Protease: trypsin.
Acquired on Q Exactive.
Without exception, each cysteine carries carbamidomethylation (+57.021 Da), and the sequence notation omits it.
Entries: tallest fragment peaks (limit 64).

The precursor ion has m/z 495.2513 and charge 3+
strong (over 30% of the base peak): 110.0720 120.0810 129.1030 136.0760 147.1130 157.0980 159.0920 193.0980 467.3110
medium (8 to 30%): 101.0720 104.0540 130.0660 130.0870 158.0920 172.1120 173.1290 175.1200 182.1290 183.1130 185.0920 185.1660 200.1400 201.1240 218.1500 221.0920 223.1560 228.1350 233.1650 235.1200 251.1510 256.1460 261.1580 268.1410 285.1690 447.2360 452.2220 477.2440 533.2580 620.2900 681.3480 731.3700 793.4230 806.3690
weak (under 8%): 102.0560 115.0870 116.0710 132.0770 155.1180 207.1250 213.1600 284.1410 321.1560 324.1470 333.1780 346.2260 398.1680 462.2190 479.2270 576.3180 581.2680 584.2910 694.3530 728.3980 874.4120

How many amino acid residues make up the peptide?
Residue count: 12.

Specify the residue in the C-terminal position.
Lysine [K].

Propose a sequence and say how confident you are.
* GYQVLNQPHWNK | 0.99

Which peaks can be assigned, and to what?
| m/z | ion |
|---|---|
| 101.07 | imm Q |
| 110.07 | imm H |
| 129.10 | y1-18 |
| 130.09 | y1-17 |
| 136.08 | imm Y |
| 147.11 | y1 |
| 159.09 | imm W |
| 193.10 | a2 |
| 221.09 | b2 |
| 261.16 | y2 |
| 284.14 | y4-17(2+) |
| 321.16 | a3 |
| 447.24 | y3 |
| 584.29 | y4 |
| 681.35 | y5 |

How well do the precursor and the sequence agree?
Error -3.2 ppm vs. calculated m/z 495.2529.